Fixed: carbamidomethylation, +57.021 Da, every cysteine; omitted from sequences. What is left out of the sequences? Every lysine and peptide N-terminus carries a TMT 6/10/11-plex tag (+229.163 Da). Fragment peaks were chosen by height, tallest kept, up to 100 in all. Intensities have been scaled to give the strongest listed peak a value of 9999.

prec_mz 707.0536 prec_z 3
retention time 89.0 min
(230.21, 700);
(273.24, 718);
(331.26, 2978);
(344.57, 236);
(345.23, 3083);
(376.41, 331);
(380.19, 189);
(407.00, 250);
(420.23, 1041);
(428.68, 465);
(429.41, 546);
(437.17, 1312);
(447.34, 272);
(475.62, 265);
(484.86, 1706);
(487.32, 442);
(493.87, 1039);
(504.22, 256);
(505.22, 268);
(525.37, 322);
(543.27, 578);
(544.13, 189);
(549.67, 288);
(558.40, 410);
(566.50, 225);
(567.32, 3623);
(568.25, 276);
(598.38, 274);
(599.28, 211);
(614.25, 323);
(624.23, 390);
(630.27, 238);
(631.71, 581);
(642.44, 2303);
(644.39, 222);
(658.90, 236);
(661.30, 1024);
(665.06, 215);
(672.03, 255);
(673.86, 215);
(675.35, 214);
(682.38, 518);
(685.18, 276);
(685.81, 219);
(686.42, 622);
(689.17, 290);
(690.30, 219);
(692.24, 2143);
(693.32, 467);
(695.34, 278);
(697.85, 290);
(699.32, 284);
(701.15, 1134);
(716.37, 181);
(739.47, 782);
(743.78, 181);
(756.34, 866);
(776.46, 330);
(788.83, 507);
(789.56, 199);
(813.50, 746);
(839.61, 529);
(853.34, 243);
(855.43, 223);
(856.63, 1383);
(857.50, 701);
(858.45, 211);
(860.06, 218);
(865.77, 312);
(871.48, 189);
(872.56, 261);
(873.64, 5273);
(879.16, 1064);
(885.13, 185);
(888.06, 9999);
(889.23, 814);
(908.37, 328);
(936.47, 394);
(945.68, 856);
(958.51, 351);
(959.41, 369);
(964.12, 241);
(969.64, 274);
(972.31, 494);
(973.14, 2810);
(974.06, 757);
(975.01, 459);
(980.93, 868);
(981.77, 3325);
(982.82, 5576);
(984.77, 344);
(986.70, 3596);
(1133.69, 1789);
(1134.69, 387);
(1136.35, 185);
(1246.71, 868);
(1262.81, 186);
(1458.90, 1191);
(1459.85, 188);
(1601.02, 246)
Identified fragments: y3 +KER (661.30), y3++ (331.26), y4 +D (776.46), y5 +P (873.64), y5++ (437.17), y6 +L (986.70), y8 +EF (1262.81), y9++ +T (682.38), y13++ (888.06), b1 +D (345.23), b3 +PT (543.27), b4 +V (642.44), b5 +N (756.34), b9 (1246.71), b11 +PD (1458.90), b13++ +KE (973.14), y5-NH3 (856.63), y13-H2O++ (879.16), b3-H2O (525.37), b7-H2O++ (484.86), b7++ or y6++ (493.87), b8++ or y7++ (567.32), y7 or b8 (1133.69), p-H2O+++ (701.15), b3 M+1 (544.13)
Ranking:
#1 DPTVNTEFLPDKER, 0.99
Chemical formula: C88[13C]8H153N21[15N]2O30; Theoretical neutral mass: 2118.1363 Da; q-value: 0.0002; Protein match: Uncharacterized protein (PAPYR_6041, A0ABQ8UIJ2); Protein positions: 273-286; Neutral mass: 2118.139 Da

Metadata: Species: Paratrimastix pyriformis. Sample conditions: material: cells; tmt channels: differential centrifugation subcellular fractions (LOPIT). Proteins were digested with trypsin. The instrument was Orbitrap Fusion, and the fragmentation method was CID. MS2 resolution: low (0.5 m/z tolerance).